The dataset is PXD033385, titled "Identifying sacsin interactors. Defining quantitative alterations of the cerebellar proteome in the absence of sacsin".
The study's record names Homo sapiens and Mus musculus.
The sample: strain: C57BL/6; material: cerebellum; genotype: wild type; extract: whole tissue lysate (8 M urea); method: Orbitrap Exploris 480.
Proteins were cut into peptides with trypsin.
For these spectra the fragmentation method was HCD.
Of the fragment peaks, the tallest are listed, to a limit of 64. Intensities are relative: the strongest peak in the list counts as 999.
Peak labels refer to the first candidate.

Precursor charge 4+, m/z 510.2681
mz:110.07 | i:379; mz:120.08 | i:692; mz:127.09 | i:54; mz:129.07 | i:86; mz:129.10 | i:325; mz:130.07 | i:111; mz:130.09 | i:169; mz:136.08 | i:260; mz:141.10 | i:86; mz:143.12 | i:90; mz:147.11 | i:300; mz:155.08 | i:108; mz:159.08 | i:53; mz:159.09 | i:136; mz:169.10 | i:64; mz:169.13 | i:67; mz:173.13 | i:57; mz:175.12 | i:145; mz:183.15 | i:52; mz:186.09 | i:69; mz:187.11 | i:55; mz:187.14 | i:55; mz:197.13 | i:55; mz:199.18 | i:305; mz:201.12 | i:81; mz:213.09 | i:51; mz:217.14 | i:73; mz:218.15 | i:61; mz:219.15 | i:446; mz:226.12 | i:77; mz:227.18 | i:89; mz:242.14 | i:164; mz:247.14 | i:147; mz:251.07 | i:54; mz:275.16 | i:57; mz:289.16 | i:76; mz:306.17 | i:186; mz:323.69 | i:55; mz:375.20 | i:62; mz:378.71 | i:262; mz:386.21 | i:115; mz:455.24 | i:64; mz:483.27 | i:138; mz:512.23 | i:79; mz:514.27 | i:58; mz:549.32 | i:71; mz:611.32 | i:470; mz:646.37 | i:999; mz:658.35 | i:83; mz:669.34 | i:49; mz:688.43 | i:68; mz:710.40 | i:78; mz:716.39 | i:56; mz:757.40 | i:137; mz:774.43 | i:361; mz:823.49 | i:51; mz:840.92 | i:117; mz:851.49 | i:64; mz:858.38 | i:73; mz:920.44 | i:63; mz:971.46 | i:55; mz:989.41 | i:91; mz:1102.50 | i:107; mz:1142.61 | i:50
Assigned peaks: 110.07 imm. H; 136.08 imm. Y; 175.12 y1; 199.18 a2; 227.18 b2; 275.16 y7+++; 306.17 y5++; 514.27 y4; 611.32 y5; 710.40 y6; 840.92 y15++
Putative peptide: LLMSDAQHYGVIVPHTTR (confidence 90%)
Modified residues: none
Explained intensity: 23%
Bonds covered: 7 of 17
Precursor neutral mass: 2037.043 Da